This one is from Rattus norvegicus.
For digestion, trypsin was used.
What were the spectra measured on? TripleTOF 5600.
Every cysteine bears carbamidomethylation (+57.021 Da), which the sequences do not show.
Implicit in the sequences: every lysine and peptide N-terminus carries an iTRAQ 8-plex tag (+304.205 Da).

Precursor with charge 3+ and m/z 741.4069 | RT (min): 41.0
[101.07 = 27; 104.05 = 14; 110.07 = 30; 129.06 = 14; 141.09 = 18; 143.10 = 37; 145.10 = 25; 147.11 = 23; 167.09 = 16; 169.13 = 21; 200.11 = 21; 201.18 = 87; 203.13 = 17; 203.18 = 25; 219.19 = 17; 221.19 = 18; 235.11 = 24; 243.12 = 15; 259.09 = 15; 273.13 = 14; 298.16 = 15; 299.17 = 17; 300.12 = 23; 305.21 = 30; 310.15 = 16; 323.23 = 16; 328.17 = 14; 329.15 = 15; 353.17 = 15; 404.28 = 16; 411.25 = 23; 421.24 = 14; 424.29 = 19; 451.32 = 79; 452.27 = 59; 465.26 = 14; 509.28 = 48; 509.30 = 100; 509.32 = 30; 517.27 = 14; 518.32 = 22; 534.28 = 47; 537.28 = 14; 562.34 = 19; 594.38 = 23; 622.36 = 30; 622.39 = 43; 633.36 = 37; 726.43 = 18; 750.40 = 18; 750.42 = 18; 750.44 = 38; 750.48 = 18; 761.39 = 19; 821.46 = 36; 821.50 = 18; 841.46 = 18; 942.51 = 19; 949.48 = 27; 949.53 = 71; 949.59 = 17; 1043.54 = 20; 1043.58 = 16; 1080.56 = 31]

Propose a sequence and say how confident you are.
FGIQAQMVTTDFQK
Match confidence: very high, 99%
Other possibilities: nothing close

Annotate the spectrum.
mz,ion
509.30,b2
451.32,y1
949.53,b6
452.27,b1
534.28,y11(3+)
622.39,b3
750.44,b4
1080.56,b7
101.07,Q immonium
594.38,a3
942.51,y5
424.29,a1
821.50,b5
841.46,y4
299.17,internal GIQ
1043.58,y6
421.24,y4(2+)
104.05,M immonium